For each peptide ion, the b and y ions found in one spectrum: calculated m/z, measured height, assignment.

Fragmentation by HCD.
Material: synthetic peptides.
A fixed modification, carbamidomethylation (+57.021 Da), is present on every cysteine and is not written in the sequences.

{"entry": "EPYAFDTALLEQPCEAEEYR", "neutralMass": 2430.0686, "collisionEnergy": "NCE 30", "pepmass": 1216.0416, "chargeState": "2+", "ms2": [[175.119, 77, "y1"], [227.103, 33, "b2"], [338.182, 188, "y2"], [390.166, 39, "b3"], [461.203, 101, "b4"], [467.225, 113, "y3"], [596.267, 70, "y4"], [608.271, 56, "b5"], [667.305, 157, "y5"], [723.298, 39, "b6"], [796.347, 59, "y6"], [824.346, 42, "b7"], [895.383, 87, "b8"], [956.378, 48, "y7"], [1008.467, 81, "b9"], [1053.431, 1000, "y8"], [1121.551, 34, "b10"], [1181.489, 325, "y9"], [1250.594, 15, "b11"], [1310.532, 476, "y10"], [1423.616, 418, "y11"], [1536.700, 235, "y12"], [1607.737, 111, "y13"], [1708.785, 74, "y14"], [1823.812, 44, "y15"]]}

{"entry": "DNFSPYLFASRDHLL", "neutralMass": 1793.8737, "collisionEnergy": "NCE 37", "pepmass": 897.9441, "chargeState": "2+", "ms2": [[230.077, 1000, "b2"], [245.186, 21, "y2"], [377.146, 227, "b3"], [382.245, 36, "y3"], [464.178, 59, "b4"], [479.759, 9, "y8++"], [497.272, 20, "y4"], [536.301, 9, "y9++"], [561.230, 17, "b5"], [617.833, 9, "y10++"], [653.373, 42, "y5"], [666.359, 33, "y11++"], [709.875, 11, "y12++"], [724.294, 9, "b6"], [740.405, 125, "y6"], [783.409, 5, "y13++"], [811.442, 244, "y7"], [837.378, 4, "b7"], [958.510, 442, "y8"], [1071.595, 234, "y9"], [1234.658, 119, "y10"], [1298.616, 8, "b11"], [1331.711, 485, "y11"], [1413.643, 17, "b12"], [1418.743, 99, "y12"], [1550.702, 4, "b13"], [1565.811, 10, "y13"]]}

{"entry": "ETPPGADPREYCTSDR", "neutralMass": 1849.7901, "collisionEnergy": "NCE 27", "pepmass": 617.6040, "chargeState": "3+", "ms2": [[175.119, 19, "y1"], [231.098, 18, "b2"], [328.150, 1, "b3"], [478.226, 3, "y4"], [592.262, 1000, "y9++"], [638.256, 3, "y5"], [649.775, 8, "y10++"], [668.289, 3, "b7"], [685.294, 6, "y11++"], [713.804, 49, "y12++"], [762.331, 212, "y13++"], [765.341, 1, "b8"], [781.333, 2, "b14++"], [801.320, 2, "y6"], [810.857, 159, "y14++"], [930.362, 1, "y7"], [1183.516, 6, "y9"]]}

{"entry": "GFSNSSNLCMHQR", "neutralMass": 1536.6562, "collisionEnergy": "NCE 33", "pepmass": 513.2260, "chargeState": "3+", "ms2": [[175.119, 321, "y1"], [205.097, 541, "b2"], [220.622, 34, "y3++"], [292.129, 110, "b3"], [303.178, 470, "y2"], [366.157, 141, "y5++"], [422.699, 173, "y6++"], [440.236, 552, "y3"], [479.721, 223, "y7++"], [523.237, 405, "y8++"], [566.753, 568, "y9++"], [571.277, 541, "y4"], [623.774, 240, "y10++"], [667.290, 650, "y11++"], [731.308, 1000, "y5"], [844.392, 360, "y6"], [958.435, 282, "y7"], [1045.467, 217, "y8"], [1132.499, 152, "y9"]]}